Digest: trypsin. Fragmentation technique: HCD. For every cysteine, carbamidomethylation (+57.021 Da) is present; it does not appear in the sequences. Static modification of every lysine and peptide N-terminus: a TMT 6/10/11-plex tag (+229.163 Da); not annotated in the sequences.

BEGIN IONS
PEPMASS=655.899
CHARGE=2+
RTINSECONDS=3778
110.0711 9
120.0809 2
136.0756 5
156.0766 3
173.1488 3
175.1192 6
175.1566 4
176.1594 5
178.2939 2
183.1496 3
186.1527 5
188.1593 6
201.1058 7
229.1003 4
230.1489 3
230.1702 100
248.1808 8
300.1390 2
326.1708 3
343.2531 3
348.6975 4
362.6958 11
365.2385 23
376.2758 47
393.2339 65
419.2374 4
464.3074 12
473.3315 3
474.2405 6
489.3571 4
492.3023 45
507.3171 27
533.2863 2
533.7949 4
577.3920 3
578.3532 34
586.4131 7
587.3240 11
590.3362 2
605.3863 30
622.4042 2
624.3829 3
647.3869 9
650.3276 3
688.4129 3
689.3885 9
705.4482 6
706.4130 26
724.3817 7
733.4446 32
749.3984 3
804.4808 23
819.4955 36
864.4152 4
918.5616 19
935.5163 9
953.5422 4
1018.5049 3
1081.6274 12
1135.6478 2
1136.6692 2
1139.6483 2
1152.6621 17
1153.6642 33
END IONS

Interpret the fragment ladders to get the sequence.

Precursor record: m/z 655.899 | charge 2+ | neutral mass 1309.783 Da.

y ladder as read from the C-terminus, with water plus a proton (19.018) as the base:
y1 376.2758: +357.2580 = K(+229.16)
y2 507.3171: +131.0413 = M
y3 578.3532: +71.0361 = A
y4 706.4130: +128.0598 = Q
y5 819.4955: +113.0825 = L/I
y6 918.5616: +99.0661 = V
Going from the last y ion to the whole peptide (MH+): 392.23 = Y with the terminal +229.16

b ions, from the N-terminus, starting at a proton (1.007):
b1 393.2339: +392.2266 = Y with the terminal +229.16
b2 492.3023: +99.0684 = V
b3 605.3863: +113.0840 = L/I
b4 733.4446: +128.0583 = Q
b5 804.4808: +71.0362 = A
b6 935.5163: +131.0355 = M
From the last b ion to the whole peptide (MH+, less water): 357.26 = K(+229.16)

The matched sequence, YVLQAMK, has a theoretical mass of 1309.783 Da. The steps do not tell L from I, so the letters chosen there are not shown by the ladders.

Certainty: firm, 99%
Interpreted peaks: 136.0756 is immonium Y, 230.1702 is cleaved tag, 365.2385 is a1, 376.2758 is y1, 393.2339 is b1, 464.3074 is a2, 492.3023 is b2, 507.3171 is y2, 577.3920 is a3, 578.3532 is y3, 605.3863 is b3, 647.3869 is parent-NH3 2+, 689.3885 is y4-NH3, 705.4482 is a4, 706.4130 is y4, 733.4446 is b4, 804.4808 is b5, 819.4955 is y5, 918.5616 is y6, 935.5163 is b6